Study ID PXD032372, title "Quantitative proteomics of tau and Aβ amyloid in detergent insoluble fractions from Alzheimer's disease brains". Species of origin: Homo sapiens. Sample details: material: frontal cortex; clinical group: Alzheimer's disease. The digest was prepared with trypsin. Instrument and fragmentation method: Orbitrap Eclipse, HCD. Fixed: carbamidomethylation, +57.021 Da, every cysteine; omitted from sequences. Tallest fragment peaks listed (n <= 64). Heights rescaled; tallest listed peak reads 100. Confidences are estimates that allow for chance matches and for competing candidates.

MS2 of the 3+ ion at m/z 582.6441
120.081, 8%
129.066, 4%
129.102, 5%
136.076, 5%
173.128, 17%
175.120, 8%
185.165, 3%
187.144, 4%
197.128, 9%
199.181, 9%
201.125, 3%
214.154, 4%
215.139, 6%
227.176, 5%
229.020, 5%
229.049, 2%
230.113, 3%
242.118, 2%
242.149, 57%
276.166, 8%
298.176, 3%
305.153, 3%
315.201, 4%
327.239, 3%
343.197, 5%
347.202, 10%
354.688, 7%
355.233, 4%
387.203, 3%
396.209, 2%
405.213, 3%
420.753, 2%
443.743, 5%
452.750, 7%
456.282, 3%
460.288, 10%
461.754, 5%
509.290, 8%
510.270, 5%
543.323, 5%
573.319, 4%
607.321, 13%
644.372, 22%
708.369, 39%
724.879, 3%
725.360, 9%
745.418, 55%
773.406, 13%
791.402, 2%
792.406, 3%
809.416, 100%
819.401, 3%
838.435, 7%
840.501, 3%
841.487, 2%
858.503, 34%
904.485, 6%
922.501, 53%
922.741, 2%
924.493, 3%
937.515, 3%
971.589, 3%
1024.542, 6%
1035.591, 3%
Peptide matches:
1) SIPSLSHSVLSQTSFR, 0.80
2) SIPSLSHSVISQTSFR, 0.15
Peak identities for the leading candidate:
120.081, 8% <imm F>
129.066, 4% <n/a>
129.102, 5% <n/a>
136.076, 5% <n/a>
173.128, 17% <a(2)>
175.120, 8% <y(1)>
185.165, 3% <n/a>
187.144, 4% <n/a>
197.128, 9% <n/a>
199.181, 9% <n/a>
201.125, 3% <b(2)>
214.154, 4% <n/a>
215.139, 6% <n/a>
227.176, 5% <n/a>
229.020, 5% <n/a>
229.049, 2% <n/a>
230.113, 3% <n/a>
242.118, 2% <n/a>
242.149, 57% <n/a>
276.166, 8% <n/a>
298.176, 3% <b(3)>
305.153, 3% <n/a>
315.201, 4% <n/a>
327.239, 3% <n/a>
343.197, 5% <n/a>
347.202, 10% <n/a>
354.688, 7% <n/a>
355.233, 4% <n/a>
387.203, 3% <n/a>
396.209, 2% <b(8)-H2O^2>
405.213, 3% <b(8)^2>
420.753, 2% <n/a>
443.743, 5% <n/a>
452.750, 7% <n/a>
456.282, 3% <n/a>
460.288, 10% <n/a>
461.754, 5% <n/a>
509.290, 8% <n/a>
510.270, 5% <y(4)>
543.323, 5% <n/a>
573.319, 4% <n/a>
607.321, 13% <n/a>
644.372, 22% <n/a>
708.369, 39% <n/a>
724.879, 3% <y(13)^2>
725.360, 9% <y(6)>
745.418, 55% <n/a>
773.406, 13% <y(14)^2>
791.402, 2% <b(8)-H2O>
792.406, 3% <n/a>
809.416, 100% <b(8)>
819.401, 3% <n/a>
838.435, 7% <y(7)>
840.501, 3% <n/a>
841.487, 2% <n/a>
858.503, 34% <n/a>
904.485, 6% <n/a>
922.501, 53% <n/a>
922.741, 2% <n/a>
924.493, 3% <n/a>
937.515, 3% <y(8)>
971.589, 3% <n/a>
1024.542, 6% <y(9)>
1035.591, 3% <n/a>